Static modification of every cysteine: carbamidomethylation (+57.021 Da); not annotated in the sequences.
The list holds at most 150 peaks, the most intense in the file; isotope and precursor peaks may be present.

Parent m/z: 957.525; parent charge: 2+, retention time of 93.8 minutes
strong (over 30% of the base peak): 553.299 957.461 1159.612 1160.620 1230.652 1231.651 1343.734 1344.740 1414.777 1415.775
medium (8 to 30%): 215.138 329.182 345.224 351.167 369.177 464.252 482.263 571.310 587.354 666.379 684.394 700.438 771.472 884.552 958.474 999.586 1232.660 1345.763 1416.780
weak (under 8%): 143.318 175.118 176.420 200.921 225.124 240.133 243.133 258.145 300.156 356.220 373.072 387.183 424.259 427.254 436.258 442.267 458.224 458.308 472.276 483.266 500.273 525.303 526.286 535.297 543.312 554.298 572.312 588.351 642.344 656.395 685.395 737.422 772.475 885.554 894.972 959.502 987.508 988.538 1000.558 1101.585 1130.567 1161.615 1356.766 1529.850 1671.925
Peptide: ELGSLAIACDIALELGLR (secure)
PTMs: only the fixed ones
Molecular formula: C83H144N22O27S
Intensity explained: 80%
Bond coverage: 15 of 17
Protein: Pyridoxine 5'-phosphate synthase (pdxJ, P72776)
Species: Synechocystis sp.
Neutral mass: 1913.035 Da
Residues the ladder does not order: E1-L2, G16-L17
Marked peaks: 175.118: y1 | 215.138: a2 | 225.124: b2-H2O | 240.133: int LGS-H2O | 243.133: b2 | 258.145: int LGS | 300.156: b3 | 329.182: int GSLA | 345.224: y3 | 356.220: int LEL | 369.177: b4-H2O | 387.183: b4 | 427.254: int IALE | 458.308: y4 | 472.276: a5 | 482.263: b5-H2O | 483.266: b5-H2O isotope | 500.273: b5 | 543.312: a6 | 553.299: b6-H2O | 554.298: b6-H2O isotope | 571.310: b6 | 572.312: b6 isotope | 587.354: y5 | 588.351: y5 isotope | 656.395: a7 | 666.379: b7-H2O | 684.394: b7 | 685.395: b7 isotope | 700.438: y6 | 737.422: b8-H2O | 771.472: y7 | 772.475: y7 isotope | 884.552: y8 | 885.554: y8 isotope | 999.586: y9 | 1159.612: y10 | 1160.620: y10 isotope | 1161.615: y10 2nd isotope | 1230.652: y11 | 1231.651: y11 isotope | 1232.660: y11 2nd isotope | 1343.734: y12 | 1344.740: y12 isotope | 1414.777: y13 | 1415.775: y13 isotope | 1416.780: y13 2nd isotope | 1671.925: y16

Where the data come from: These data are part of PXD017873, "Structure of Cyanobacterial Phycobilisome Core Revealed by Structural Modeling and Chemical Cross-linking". The sample originates from Synechocystis sp. PCC 6803 substr. GT-S. Sample conditions: treatment: BS3 chemical cross-linking. Digested with trypsin. The measurements were made on Q Exactive HF.